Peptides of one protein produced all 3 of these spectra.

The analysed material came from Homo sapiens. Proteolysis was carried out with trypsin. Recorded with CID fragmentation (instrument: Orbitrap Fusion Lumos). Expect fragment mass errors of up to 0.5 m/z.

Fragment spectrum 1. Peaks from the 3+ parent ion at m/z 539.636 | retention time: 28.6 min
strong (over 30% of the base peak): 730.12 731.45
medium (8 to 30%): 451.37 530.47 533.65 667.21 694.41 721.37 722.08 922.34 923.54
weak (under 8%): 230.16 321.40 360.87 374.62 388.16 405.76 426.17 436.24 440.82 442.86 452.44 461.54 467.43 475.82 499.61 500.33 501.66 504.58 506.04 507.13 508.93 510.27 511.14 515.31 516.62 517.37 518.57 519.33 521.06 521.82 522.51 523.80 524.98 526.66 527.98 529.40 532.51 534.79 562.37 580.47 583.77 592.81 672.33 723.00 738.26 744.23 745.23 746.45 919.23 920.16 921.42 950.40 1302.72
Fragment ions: 451.37: y1 +K[TMTpro], 580.47: y2 +E, 667.21: y3 +S, 461.54: b1 +[TMTpro]-R, 532.51: b2 +A, 950.40: b6, 475.82: b6(2+), 519.33: b7(2+) +S, 562.37: y2-H2O, 721.37: y4-NH3, 533.65: precursor-H2O(3+), 452.44: y1 M+1
Interpretation: [TMTpro]-RASEMASEK[TMTpro] (prob. 99%)

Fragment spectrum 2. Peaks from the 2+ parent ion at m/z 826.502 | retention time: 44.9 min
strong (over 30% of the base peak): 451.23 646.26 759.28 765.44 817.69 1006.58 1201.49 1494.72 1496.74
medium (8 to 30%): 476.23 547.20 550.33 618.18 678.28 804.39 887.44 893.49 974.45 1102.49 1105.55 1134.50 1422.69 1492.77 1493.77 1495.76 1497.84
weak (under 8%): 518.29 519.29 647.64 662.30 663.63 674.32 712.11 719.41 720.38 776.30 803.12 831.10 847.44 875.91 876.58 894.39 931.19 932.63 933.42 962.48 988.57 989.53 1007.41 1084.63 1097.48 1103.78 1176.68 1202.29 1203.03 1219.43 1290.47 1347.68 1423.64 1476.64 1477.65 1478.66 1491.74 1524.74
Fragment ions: 451.23: y1 +K[TMTpro], 550.33: y2 +V, 678.28: y3 +Q, 765.44: y4 +S, 893.49: y5 +Q, 1006.58: y6 +L, 1105.55: y7 +V, 1176.68: y8 +A, 476.23: b2 +[TMTpro]-GN, 547.20: b3 +A, 646.26: b4 +V, 759.28: b5 +L, 887.44: b6 +Q, 974.45: b7 +S, 1102.49: b8 +Q, 1201.49: b9 +V, 988.57: y6-H2O, 989.53: y6-NH3, 1084.63: b8-H2O, 519.29: a3, 618.18: a4, 817.69: precursor-H2O(2+), 894.39: y5 M+1, 1007.41: y6 M+1, 1202.29: b9 M+1
Interpretation: [TMTpro]-GNAVLQSQVK[TMTpro] (prob. 99%)

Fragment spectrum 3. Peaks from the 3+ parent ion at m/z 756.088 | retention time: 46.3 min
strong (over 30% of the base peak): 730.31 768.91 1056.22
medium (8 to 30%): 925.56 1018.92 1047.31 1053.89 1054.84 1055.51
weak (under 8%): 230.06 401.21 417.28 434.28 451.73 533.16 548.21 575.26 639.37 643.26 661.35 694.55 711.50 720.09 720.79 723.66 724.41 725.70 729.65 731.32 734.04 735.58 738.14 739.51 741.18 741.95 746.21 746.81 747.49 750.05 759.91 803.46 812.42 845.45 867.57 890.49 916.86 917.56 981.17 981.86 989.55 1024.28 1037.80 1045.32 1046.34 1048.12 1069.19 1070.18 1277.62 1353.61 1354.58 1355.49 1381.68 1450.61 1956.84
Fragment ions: 417.28: y3 +IER, 643.26: y5 +PE, 730.31: y6 +S, 845.45: y7 +D, 1277.62: y8 +K[TMTpro], 639.37: y8(2+), 724.41: y10(2+) +AV, 867.57: y14(2+), 434.28: b1 +[TMTpro]-E, 533.16: b2 +V, 661.35: b4 +GA, 890.49: b7 +GTA, 989.55: b8 +V, 711.50: b9(2+) +K[TMTpro], 768.91: b10(2+) +D, 812.42: b11(2+) +S, 925.56: b13(2+) +PE, 731.32: y6 M+1
Interpretation: [TMTpro]-EVGAGTAVK[TMTpro]DSPEIER (prob. 99%)

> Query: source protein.
Nebulette (NEBL, O76041).

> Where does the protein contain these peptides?
GNAVLQSQVK (329-338), RASEMASEK (439-447), EVGAGTAVKDSPEIER (598-613).

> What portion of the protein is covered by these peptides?
covered=35; length=1014 residues; coverage=3%